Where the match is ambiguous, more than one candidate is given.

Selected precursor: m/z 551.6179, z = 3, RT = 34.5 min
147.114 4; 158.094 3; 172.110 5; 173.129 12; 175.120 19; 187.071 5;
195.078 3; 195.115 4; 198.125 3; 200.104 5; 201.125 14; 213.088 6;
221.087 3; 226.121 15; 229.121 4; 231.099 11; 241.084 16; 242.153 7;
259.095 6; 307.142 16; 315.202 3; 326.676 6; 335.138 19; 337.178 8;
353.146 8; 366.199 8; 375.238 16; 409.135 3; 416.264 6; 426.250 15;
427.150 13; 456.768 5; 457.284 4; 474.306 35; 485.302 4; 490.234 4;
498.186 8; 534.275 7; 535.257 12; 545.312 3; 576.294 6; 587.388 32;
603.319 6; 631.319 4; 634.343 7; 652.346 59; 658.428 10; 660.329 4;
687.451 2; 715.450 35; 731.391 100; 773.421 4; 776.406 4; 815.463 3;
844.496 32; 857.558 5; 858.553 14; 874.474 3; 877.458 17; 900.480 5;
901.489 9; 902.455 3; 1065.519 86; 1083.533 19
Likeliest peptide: [+57.0215]-GPPPELQPQPEGPPR
Posterior probability: 35%
Lower-ranked matches: none in contention
Marked peaks: y1-NH3 = 158.094 | y1 = 175.120 | y6++ = 326.676 | y4 = 426.250 | b5 = 535.257 | y6-H2O = 634.343 | y6 = 652.346 | b7 = 776.406 | y8 = 877.458

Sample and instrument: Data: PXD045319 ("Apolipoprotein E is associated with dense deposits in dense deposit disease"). The material is from Homo sapiens. The study compares the glomerular proteome of two forms of C3 glomerulopathy, dense deposit disease and C3 glomerulonephritis, to explain why deposits appear dense only in dense deposit disease. Glomeruli were laser-microdissected from kidney biopsies of patient cases and controls and analysed by label-free LC-MS/MS. Sample conditions: material: laser-microdissected glomeruli (FFPE kidney biopsy); clinical group: C3 glomerulonephritis. enzyme=trypsin.